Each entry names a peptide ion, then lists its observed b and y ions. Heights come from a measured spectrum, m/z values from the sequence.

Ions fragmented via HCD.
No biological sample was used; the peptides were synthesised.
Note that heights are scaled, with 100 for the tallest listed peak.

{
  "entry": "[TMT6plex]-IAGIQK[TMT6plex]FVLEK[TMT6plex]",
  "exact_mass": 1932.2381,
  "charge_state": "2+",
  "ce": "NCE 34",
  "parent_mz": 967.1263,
  "mass_to_charge": [343.254, 376.276, 414.291, 471.313, 505.318, 535.360, 584.397, 608.895, 611.402, 618.402, 658.429, 675.431, 712.456, 714.971, 717.471, 731.974, 760.484, 779.492, 796.003, 864.539, 1069.713, 1216.782, 1221.797, 1315.850, 1349.856, 1428.934, 1519.961, 1557.977, 1590.998],
  "int": [73, 100, 52, 33, 49, 8, 41, 15, 12, 53, 24, 21, 28, 25, 27, 9, 35, 29, 62, 36, 25, 23, 16, 22, 11, 12, 11, 15, 18],
  "ann": ["b_1", "y_1", "b_2", "b_3", "y_2", "b_6++", "b_4", "b_7++", "y_6++", "y_3", "b_8++", "y_7++", "b_5", "b_9++", "y_4", "y_8++", "y_9++", "b_10++", "y_10++", "y_5", "b_6", "b_7", "y_6", "b_8", "y_7", "b_9", "y_9", "b_10", "y_10"]
}

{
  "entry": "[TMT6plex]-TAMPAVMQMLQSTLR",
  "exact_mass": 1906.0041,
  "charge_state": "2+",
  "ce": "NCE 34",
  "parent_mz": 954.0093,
  "mass_to_charge": [175.119, 331.218, 402.255, 533.295, 701.385, 800.454, 931.494, 1107.565, 1374.723, 1505.764, 1576.801],
  "int": [18, 32, 68, 100, 9, 14, 5, 9, 41, 5, 5],
  "ann": ["y_1", "b_1", "b_2", "b_3", "b_5", "b_6", "b_7", "y_9", "y_12", "y_13", "y_14"]
}

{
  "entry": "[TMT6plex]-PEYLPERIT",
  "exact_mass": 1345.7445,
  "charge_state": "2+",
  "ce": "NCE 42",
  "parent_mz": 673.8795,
  "mass_to_charge": [120.066, 233.150, 389.251, 456.266, 557.808, 614.350, 615.346, 619.329, 728.430, 732.413, 891.493, 958.508, 1020.536],
  "int": [3, 1, 19, 53, 27, 2, 23, 100, 11, 89, 23, 19, 6],
  "ann": ["y_1", "y_2", "y_3", "b_2", "b_7++", "b_8++", "y_5", "b_3", "y_6", "b_4", "y_7", "b_6", "y_8"]
}

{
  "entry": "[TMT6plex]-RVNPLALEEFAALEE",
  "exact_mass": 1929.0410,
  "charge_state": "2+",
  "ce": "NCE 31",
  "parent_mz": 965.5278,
  "mass_to_charge": [148.060, 277.103, 386.271, 390.187, 461.224, 485.340, 497.324, 532.261, 561.845, 599.383, 626.367, 699.901, 735.419, 770.938, 809.519, 827.480, 880.557, 892.001, 993.641, 1122.683, 1251.726, 1398.794, 1469.831, 1540.869],
  "int": [2, 7, 2, 5, 2, 1, 5, 3, 12, 7, 40, 46, 90, 100, 4, 20, 6, 22, 4, 3, 4, 2, 2, 3],
  "ann": ["y_1", "y_2", "b_1", "y_3", "y_4", "b_2", "b_7++", "y_5", "b_8++", "b_3", "b_9++", "b_10++", "b_11++", "b_12++", "b_5", "b_13++", "b_6", "b_14++", "b_7", "b_8", "b_9", "b_10", "b_11", "b_12"]
}

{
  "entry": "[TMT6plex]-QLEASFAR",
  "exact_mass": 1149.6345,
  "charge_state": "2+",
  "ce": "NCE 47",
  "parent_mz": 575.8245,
  "mass_to_charge": [175.119, 246.156, 358.229, 393.224, 471.313, 480.257, 551.294, 600.355, 671.393, 680.336, 758.425, 793.420, 976.530],
  "int": [100, 13, 66, 6, 37, 7, 26, 61, 36, 6, 20, 7, 2],
  "ann": ["y_1", "y_2", "b_1", "y_3", "b_2", "y_4", "y_5", "b_3", "b_4", "y_6", "b_5", "y_7", "b_7"]
}

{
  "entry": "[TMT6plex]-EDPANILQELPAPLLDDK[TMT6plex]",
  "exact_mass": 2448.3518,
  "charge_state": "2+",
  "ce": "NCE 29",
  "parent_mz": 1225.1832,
  "mass_to_charge": [359.213, 376.276, 474.240, 491.303, 606.330, 719.414, 756.373, 869.457, 929.551, 982.541, 1097.640, 1110.599, 1210.724, 1239.642, 1339.767, 1352.726, 1467.826, 1520.816, 1580.910, 1976.127],
  "int": [10, 47, 86, 34, 10, 4, 12, 29, 30, 23, 100, 13, 22, 38, 6, 54, 13, 14, 14, 27],
  "ann": ["b_1", "y_1", "b_2", "y_2", "y_3", "y_4", "b_5", "b_6", "y_6", "b_7", "y_8", "b_8", "y_9", "b_9", "y_10", "b_10", "y_11", "b_12", "y_12", "y_16"]
}

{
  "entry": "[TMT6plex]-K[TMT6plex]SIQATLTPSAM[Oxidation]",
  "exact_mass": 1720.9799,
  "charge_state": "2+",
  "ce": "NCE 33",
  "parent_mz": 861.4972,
  "mass_to_charge": [166.053, 237.090, 324.122, 421.175, 522.223, 544.347, 587.428, 600.889, 651.413, 674.460, 699.940, 743.456, 778.974, 787.544, 915.603, 986.640, 1087.688, 1200.772, 1301.819],
  "int": [19, 30, 11, 100, 12, 60, 10, 54, 81, 6, 1, 8, 3, 7, 11, 11, 17, 20, 30],
  "ann": ["y_1", "y_2", "y_3", "y_4", "y_5", "b_6++", "b_1", "b_7++", "b_8++", "b_2", "b_9++", "b_10++", "b_11++", "b_3", "b_4", "b_5", "b_6", "b_7", "b_8"]
}

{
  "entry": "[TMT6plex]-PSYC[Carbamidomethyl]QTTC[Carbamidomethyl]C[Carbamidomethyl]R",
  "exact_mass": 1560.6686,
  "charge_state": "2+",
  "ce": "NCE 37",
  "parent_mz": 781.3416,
  "mass_to_charge": [175.119, 335.150, 414.255, 577.318, 596.228, 697.276, 737.349, 825.334, 865.408, 966.455, 985.365, 1067.503, 1148.428, 1235.460],
  "int": [89, 27, 53, 73, 25, 44, 76, 29, 100, 70, 87, 60, 77, 75],
  "ann": ["y_1", "y_2", "b_2", "b_3", "y_4", "y_5", "b_4", "y_6", "b_5", "b_6", "y_7", "b_7", "y_8", "y_9"]
}

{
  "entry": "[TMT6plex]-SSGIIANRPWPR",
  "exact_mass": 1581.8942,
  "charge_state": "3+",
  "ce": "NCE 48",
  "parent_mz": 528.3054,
  "mass_to_charge": [175.119, 272.172, 278.156, 317.202, 356.206, 404.234, 413.228, 448.746, 458.251, 461.256, 505.288, 514.806, 555.304, 574.340, 590.341, 633.857, 687.424, 704.899, 711.405, 758.461, 872.504, 896.485],
  "int": [33, 29, 2, 10, 1, 17, 2, 1, 9, 100, 1, 4, 43, 64, 1, 3, 15, 1, 2, 5, 3, 1],
  "ann": ["y_1", "y_2", "y_4++", "b_1", "y_5++", "b_2", "y_6++", "y_7++", "y_3", "b_3", "y_8++", "b_8++", "y_4", "b_4", "y_10++", "y_11++", "b_5", "b_11++", "y_5", "b_6", "b_7", "y_7"]
}

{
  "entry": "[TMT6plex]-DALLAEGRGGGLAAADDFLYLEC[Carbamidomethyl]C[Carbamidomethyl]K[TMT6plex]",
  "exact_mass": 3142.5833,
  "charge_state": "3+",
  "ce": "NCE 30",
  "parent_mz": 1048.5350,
  "mass_to_charge": [345.197, 376.276, 416.234, 529.318, 536.306, 642.402, 670.380, 696.337, 705.899, 713.440, 741.417, 825.380, 834.449, 842.482, 891.963, 938.464, 965.497, 1022.039, 1101.527, 1103.571, 1151.562, 1160.113, 1214.611, 1224.634, 1226.669, 1251.601, 1361.679, 1400.204, 1476.706],
  "int": [15, 59, 9, 22, 20, 12, 11, 45, 13, 18, 16, 39, 96, 22, 100, 39, 44, 27, 45, 60, 27, 14, 21, 16, 15, 14, 35, 16, 24],
  "ann": ["b_1", "y_1", "b_2", "b_3", "y_2", "b_4", "b_12++", "y_3", "b_13++", "b_5", "b_14++", "y_4", "b_16++", "b_6", "b_17++", "y_5", "b_18++", "b_19++", "y_6", "b_20++", "y_19++", "b_21++", "y_7", "b_22++", "b_11", "y_21++", "y_8", "y_24++", "y_9"]
}

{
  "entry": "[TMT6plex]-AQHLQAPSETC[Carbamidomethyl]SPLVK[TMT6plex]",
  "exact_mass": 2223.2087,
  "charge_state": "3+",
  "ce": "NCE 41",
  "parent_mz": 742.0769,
  "mass_to_charge": [283.666, 301.207, 340.208, 343.244, 376.276, 404.237, 429.266, 439.756, 475.344, 531.798, 566.325, 588.428, 596.320, 679.409, 685.481, 772.513, 807.467, 878.505, 932.544, 1033.591, 1191.632, 1249.666, 1346.719],
  "int": [45, 18, 23, 4, 74, 51, 67, 23, 55, 2, 100, 24, 2, 46, 65, 19, 48, 23, 7, 5, 1, 1, 2],
  "ann": ["b_3++", "b_1", "b_4++", "y_4++", "y_1", "b_5++", "b_2", "b_6++", "y_2", "b_8++", "b_3", "y_3", "b_9++", "b_4", "y_4", "y_5", "b_5", "b_6", "y_6", "y_7", "b_9", "y_9", "y_10"]
}

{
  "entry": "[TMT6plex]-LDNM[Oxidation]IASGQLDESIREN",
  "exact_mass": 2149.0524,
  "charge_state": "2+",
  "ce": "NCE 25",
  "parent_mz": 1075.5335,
  "mass_to_charge": [343.254, 418.204, 458.281, 572.324, 618.321, 719.360, 747.363, 832.444, 862.390, 903.481, 944.985, 975.474, 990.513, 1009.507, 1047.534, 1160.554, 1247.586, 1288.677, 1318.623, 1403.704],
  "int": [21, 8, 100, 8, 21, 8, 83, 21, 8, 17, 17, 4, 8, 38, 4, 8, 8, 4, 4, 21],
  "ann": ["b_1", "y_3", "b_2", "b_3", "y_5", "b_4", "y_6", "b_5", "y_7", "b_6", "b_15++", "y_8", "b_7", "b_16++", "b_8", "y_10", "y_11", "b_10", "y_12", "b_11"]
}